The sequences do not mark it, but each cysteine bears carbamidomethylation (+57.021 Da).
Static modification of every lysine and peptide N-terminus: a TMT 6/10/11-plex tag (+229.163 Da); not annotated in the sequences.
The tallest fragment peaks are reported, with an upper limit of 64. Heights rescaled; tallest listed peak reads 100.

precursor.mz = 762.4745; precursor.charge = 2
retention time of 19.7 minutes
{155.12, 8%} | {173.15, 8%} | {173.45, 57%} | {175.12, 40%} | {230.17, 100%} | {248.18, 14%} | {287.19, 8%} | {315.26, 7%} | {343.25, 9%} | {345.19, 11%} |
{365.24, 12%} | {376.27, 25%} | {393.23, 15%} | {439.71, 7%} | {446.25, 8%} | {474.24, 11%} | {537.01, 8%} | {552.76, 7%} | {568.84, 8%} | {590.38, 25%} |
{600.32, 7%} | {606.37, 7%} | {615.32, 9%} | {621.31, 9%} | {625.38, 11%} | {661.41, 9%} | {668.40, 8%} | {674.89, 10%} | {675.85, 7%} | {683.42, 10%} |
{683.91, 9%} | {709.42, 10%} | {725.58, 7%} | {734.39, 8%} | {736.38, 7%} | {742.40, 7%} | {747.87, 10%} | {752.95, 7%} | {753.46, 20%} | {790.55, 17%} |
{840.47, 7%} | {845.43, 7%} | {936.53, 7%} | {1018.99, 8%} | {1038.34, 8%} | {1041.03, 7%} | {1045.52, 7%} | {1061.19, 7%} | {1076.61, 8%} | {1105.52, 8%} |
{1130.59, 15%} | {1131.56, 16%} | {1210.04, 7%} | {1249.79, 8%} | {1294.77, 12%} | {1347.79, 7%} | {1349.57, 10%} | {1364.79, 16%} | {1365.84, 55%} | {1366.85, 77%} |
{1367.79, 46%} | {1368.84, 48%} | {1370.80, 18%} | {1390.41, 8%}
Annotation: 376.27 = y1 +K; 790.55 = y3 +GK; 590.38 = y6^2+ +EFI; 345.19 = b1 +D; 474.24 = b2 +E; 621.31 = b3 +F; 734.39 = b4 +I; 446.25 = a2; 230.17 = cleaved tag
Interpretation: DEFIGKK
Match confidence: 90%
PTMs: only the fixed ones
Calculated monoisotopic mass: 1522.9328 Da
Precursor error: +1.1 ppm
Matched intensity: 22%
Bond coverage: 5 of 6
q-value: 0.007
From protein: Triosephosphate isomerase, chloroplastic (TIM, Q9SKP6)
Protein positions: 166-172
Species: Arabidopsis thaliana
Measured neutral mass: 1522.934 Da

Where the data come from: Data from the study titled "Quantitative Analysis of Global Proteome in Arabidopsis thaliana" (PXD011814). The origin of the sample is Arabidopsis thaliana. Sample conditions: material: seedling. Proteolysis was carried out with trypsin. Precursors were fragmented using HCD; instrument: Q Exactive.